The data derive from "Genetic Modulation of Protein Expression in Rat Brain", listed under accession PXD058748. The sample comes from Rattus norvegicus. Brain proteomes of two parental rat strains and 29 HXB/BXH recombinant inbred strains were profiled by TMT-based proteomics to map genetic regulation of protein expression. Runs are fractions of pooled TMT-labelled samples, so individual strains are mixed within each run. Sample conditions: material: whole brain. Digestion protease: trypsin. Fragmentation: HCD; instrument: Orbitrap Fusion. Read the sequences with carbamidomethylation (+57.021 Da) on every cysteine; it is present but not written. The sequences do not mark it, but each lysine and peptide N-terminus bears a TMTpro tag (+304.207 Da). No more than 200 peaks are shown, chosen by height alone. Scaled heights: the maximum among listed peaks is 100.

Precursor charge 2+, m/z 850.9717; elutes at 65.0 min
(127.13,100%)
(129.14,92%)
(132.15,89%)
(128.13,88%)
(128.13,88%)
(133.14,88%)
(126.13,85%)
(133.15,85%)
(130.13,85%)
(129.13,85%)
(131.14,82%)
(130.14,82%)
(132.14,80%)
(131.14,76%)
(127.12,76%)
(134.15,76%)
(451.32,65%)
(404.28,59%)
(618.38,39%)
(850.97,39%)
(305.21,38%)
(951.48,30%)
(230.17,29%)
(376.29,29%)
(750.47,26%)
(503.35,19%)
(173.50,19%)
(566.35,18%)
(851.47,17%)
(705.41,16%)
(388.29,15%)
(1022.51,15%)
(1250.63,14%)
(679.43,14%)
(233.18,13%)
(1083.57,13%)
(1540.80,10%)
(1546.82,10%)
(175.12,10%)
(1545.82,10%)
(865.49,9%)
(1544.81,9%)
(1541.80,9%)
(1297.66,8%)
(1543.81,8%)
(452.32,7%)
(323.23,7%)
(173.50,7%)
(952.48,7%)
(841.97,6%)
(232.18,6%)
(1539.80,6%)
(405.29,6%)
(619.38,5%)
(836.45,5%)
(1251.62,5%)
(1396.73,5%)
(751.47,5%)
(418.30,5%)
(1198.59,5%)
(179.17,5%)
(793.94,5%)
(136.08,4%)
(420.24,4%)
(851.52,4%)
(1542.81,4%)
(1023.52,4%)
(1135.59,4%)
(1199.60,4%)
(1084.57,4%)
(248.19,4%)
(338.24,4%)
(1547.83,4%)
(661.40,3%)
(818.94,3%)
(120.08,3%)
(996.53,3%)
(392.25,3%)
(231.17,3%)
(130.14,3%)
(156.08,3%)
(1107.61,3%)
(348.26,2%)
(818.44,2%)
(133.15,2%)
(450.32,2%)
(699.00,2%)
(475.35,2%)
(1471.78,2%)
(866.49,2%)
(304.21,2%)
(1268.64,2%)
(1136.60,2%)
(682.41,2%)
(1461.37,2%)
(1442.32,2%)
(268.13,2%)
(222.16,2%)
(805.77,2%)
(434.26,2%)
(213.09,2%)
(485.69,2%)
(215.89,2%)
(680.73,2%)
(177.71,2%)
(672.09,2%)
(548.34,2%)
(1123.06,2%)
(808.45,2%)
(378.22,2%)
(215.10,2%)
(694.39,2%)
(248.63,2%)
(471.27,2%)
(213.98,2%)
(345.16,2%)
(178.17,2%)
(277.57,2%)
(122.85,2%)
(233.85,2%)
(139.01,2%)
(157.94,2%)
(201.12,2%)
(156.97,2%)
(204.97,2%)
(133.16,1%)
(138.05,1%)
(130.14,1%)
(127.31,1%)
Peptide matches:
  VVDSMDALDK (confidence 99%)
Mods: only the fixed ones; Elemental formula: C61[13C]14H127N13[15N]4O24S; Theoretical neutral mass: 1699.9312 Da; Matched intensity: 86%; Bonds covered: 9 of 9; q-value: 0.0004; Source protein: Large ribosomal subunit protein uL29m (Mrpl47, F7EW23); Protein positions: 137-146; Neutral mass: 1699.929 Da
Peaks accounted for: y1+ (451.32) | y2+ (566.35) | y3+ (679.43) | y4+ (750.47) | y5+ (865.49) | y6+ (996.53) | y7+ (1083.57) | y8+ (1198.59) | y9+ (1297.66) | b1+ (404.28) | b2+ (503.35) | b3+ (618.38) | b4+ (705.41) | b5+ (836.45) | b6+ (951.48) | b7+ (1022.51) | b8+ (1135.59) | b9+ (1250.63) | y2-H2O+ (548.34) | b5-H2O+ (818.44) | a1+ (376.29) | a2+ (475.35) | a5+ (808.45) | a8+ (1107.61) | parent-H2O++ (841.97) | parent++ (850.97) | internal VD (215.10) | tag ion (305.21) | reporter (126.13) | reporter (127.12) | reporter (127.13) | reporter (128.13) | reporter (128.13) | reporter (129.13) | reporter (129.14) | reporter (130.13) | reporter (130.14) | reporter (130.14) | reporter (130.14) | reporter (131.14) | reporter (131.14) | reporter (132.14) | reporter (132.15) | reporter (133.14) | reporter (133.15) | reporter (133.15) | reporter (133.16) | reporter (134.15) | b1+ isotope (405.29) | y1+ isotope (452.32) | b3+ isotope (619.38) | y4+ isotope (751.47) | parent++ isotope (851.47) | y5+ isotope (866.49) | b6+ isotope (952.48) | b7+ isotope (1023.52) | y7+ isotope (1084.57) | b8+ isotope (1136.60) | y8+ isotope (1199.60) | b9+ isotope (1251.62)